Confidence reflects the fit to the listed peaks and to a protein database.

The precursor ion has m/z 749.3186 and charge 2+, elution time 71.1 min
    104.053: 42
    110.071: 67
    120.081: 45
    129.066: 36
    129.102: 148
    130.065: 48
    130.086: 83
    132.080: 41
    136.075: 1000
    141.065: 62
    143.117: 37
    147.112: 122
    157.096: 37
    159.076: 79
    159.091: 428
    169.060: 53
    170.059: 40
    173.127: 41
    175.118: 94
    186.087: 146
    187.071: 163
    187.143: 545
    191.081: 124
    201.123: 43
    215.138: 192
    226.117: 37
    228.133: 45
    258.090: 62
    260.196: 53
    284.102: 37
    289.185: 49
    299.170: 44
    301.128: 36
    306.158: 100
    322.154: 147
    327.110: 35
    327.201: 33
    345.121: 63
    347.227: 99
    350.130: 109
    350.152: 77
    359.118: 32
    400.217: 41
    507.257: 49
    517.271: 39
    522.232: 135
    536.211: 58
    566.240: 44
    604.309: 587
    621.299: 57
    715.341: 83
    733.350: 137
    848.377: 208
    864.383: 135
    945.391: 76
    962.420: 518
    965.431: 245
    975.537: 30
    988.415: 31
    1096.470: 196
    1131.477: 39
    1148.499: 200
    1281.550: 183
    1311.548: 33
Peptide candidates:
#1 GEYWNDEPC[+57.0215]SLK - near certain, 99%
Monoisotopic mass: 1496.6242 Da
Mass error: -1.0 ppm
Share of listed intensity explained: 59%
Bond coverage: 10 of 11
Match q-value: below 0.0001
Protein match: Galactose-specific lectin nattectin-like (LOC115585363, A0A671YZV5)
Residues: 156-167
Neutral mass: 1496.623 Da
Residues whose order the peaks leave open: G1-E2
Peak assignments: 136.075 immonium Y | 604.309 y5 | 962.420 y8 | 159.091 immonium W | 848.377 y7 | 1148.499 y9 | 187.071 b2 | 129.102 y1-18 | 733.350 y6 | 147.112 y1 | 350.130 b3 | 347.227 y3 | 130.086 y1-17 | 715.341 y6-18 | 159.076 a2 | 945.391 y8-17 | 345.121 int(PC[+57.0215]S) | 258.090 int(PC[+57.0215]) | 536.211 b4 | 260.196 y2 | 169.060 b2-18 | 507.257 y4 | 566.240 y9-17^2+ | 201.123 int(SL) | 173.127 int(SL-28) | 1131.477 y9-17 | 301.128 int(WN) | 327.110 int(PC[+57.0215]S-18) | 359.118 int(NDE)
Likely also present: TLGQMTDQVSEMR, charge 2, m/z 748.35; its peaks: 175.118 y1 | 215.138 b2 | 306.158 y2 | 400.217 b4 | 522.232 y4 | 621.299 y5 | 864.383 y7 | 965.431 y8 | 1096.470 y9 | 1281.550 y11

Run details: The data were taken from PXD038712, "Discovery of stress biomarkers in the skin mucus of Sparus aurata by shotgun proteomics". The sample is from Sparus aurata. The proteins were cleaved with trypsin. Acquired on Q Exactive.